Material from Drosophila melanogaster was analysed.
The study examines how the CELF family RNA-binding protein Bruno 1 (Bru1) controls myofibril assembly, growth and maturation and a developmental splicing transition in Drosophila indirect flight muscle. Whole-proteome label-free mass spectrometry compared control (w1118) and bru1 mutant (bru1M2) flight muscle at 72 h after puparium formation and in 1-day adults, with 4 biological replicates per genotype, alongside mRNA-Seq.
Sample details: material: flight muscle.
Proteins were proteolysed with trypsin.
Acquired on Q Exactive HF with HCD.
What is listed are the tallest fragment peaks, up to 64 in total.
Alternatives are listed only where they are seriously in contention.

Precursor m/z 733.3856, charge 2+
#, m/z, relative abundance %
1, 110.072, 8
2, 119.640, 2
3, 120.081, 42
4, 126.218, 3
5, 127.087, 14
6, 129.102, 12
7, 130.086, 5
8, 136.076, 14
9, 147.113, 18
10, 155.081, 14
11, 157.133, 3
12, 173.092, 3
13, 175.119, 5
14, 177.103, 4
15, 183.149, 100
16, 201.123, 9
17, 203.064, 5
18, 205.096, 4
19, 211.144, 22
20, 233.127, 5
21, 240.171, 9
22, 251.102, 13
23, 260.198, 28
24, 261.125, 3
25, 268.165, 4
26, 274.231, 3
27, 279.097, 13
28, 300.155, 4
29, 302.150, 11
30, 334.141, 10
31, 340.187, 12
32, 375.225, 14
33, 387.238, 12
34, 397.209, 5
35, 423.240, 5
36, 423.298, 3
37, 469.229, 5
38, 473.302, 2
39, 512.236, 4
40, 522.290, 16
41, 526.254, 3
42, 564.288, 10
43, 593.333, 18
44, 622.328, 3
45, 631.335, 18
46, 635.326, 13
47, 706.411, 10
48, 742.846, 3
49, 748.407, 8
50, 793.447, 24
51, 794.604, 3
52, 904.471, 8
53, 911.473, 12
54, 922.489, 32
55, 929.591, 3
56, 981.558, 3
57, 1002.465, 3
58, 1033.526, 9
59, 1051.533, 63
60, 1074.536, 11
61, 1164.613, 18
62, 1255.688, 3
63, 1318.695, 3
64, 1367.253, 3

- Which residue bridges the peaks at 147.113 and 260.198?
  Difference 113.085, in line with leucine or isoleucine (L/I) (residue mass 113.084).

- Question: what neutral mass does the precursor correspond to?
  Computed: 1464.757 Da. Method: (m/z − 1.00728) × 2.

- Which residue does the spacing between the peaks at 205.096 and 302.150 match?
  The residue matching the gap of 97.054 is proline (P), residue mass 97.053.

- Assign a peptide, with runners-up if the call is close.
  #1 FGPIEESLAFDLK (99%)

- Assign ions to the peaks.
  imm F 120.081, int(GP-28) 127.087, y(1)-18 129.102, y(1)-17 130.086, y(1) 147.113, int(GP) 155.081, a(2) 177.103, int(PI-28) 183.149, int(SL) 201.123, b(2) 205.096, int(PI) 211.144, y(2) 260.198, int(GPI) 268.165, b(3) 302.150, int(AFD) 334.141, int(PIE) 340.187, y(3) 375.225, int(GPIE) 397.209, int(PIEE) 469.229, y(4) 522.290, y(5) 593.333, y(11)-18^2 622.328, y(11)^2 631.335, y(6) 706.411, y(7) 793.447, y(8)-18 904.471, y(8) 922.489, y(9)-18 1033.526, y(9) 1051.533, y(10) 1164.613, y(12) 1318.695

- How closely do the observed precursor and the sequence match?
  The theoretical m/z is 733.3823, which gives an error of +4.5 ppm.

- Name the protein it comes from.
  FI04003p (CG1371-RA, B9EQR0), residues 792 to 804 (shared; other genes: 2).